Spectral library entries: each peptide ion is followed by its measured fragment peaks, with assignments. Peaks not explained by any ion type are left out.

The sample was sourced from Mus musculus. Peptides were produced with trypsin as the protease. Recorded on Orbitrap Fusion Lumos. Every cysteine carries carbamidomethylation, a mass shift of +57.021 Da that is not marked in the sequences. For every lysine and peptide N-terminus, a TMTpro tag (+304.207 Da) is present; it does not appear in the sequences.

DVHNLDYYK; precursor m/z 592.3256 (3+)
110.071 58 <imm(H)>
136.075 14 <imm(Y)>
200.139 6 <internal NL-CO>
228.134 6 <internal NL>
237.134 7 <internal VH>
252.109 8 <internal HN>
305.214 16 <cleaved tag>
343.161 3 <internal NLD>
351.177 5 <internal VHN>
420.241 83 <b1>
451.320 40 <y1>
480.220 4 <internal HNLD>
491.315 16 <a2>
519.310 100 <b2>
614.383 29 <y2>
628.373 27 <a3>
656.368 51 <b3>
742.416 5 <a4>
770.411 50 <b4>
777.446 16 <y3>
855.501 3 <a5>
883.495 6 <b5>
892.473 13 <y4>
981.496 13 <b6-NH3>
998.522 27 <b6>
1005.556 5 <y5>
1119.598 2 <y6>
Match probability: 99%